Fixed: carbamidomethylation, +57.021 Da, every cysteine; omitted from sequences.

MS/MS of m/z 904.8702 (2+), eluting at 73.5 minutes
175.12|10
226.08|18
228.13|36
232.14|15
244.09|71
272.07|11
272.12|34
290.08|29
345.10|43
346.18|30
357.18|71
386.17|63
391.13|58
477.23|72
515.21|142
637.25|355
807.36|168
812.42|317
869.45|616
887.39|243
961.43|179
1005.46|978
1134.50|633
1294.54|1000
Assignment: (carb)-DINECETPGICMNGR (85%); else another sequence or form (15%)
Modified residues: carbamylation on the N-terminus
Formula: C69H113N23O28S3
Precursor mass error: -1.6 ppm
Explained intensity: 78%
Bond coverage: 11 of 14
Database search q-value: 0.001
From protein: Fibrillin-1 (FBN1, P35555)
Protein positions: 613-627
Protein's organism: Homo sapiens
Precursor neutral mass: 1807.726 Da
Assigned peaks:
mz,ion
175.12,y_1
226.08,int NE-H2O
228.13,int IN
232.14,y_2
244.09,int NE
272.07,int EC-H2O
272.12,b_2
290.08,int EC
346.18,y_3
357.18,int INE
386.17,b_3
391.13,int CET
477.23,y_4
515.21,b_4
637.25,y_5
807.36,y_7
887.39,y_8-NH3
1005.46,y_9
1134.50,y_10
1294.54,y_11

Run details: The sample under study is from Homo sapiens. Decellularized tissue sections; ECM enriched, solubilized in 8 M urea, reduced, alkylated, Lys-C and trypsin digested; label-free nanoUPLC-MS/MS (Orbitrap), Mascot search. Sample details: clinical group: ovarian cancer metastasis; extract: ECM enrichment, urea solubilization, trypsin digest. Cleaved with trypsin. The peptides were measured on Q Exactive.